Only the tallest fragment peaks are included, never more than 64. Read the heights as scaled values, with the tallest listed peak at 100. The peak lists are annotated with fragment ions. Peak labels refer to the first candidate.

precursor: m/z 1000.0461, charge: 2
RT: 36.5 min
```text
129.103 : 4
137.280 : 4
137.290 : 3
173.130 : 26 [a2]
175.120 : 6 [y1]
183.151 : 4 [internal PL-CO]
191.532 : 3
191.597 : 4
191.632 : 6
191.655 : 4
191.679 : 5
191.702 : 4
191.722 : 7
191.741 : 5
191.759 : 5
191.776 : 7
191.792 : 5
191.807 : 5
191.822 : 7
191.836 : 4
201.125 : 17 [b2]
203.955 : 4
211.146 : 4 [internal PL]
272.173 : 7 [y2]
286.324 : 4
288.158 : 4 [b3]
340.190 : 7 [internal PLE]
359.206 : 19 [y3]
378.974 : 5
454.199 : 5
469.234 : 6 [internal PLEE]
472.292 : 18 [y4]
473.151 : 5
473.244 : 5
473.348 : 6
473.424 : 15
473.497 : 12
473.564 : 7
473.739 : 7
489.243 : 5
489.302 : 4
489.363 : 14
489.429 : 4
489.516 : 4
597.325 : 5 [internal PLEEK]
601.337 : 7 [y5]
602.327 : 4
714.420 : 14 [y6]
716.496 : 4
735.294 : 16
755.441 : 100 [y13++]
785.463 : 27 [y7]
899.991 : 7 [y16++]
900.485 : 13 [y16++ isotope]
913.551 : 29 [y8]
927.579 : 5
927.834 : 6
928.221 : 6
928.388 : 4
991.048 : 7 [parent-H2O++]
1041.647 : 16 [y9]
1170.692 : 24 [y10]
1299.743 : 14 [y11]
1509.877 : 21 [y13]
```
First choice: SISSDPLEEKKALEISPR
Match probability: 99%
Theoretical neutral mass: 1998.0633 Da | Error: +7.2 ppm | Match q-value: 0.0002 | From protein: Structure-specific endonuclease subunit SLX4 (SLX4, Q8IY92) | Protein positions: 1170-1187 | Measured neutral mass: 1998.078 Da | Order not shown by the fragments: S1-I2, S4-D5, P6-L7

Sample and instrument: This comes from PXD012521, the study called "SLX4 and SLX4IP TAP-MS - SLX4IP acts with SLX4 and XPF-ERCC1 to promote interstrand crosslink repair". The biological source of the sample is Homo sapiens. Sample conditions: strain: HEK293T; material: cells; treatment: untreated; extract: tandem affinity purification (streptavidin and S-protein beads). Digestion protease: trypsin. Tandem mass spectra were obtained on Q Exactive by means of HCD fragmentation.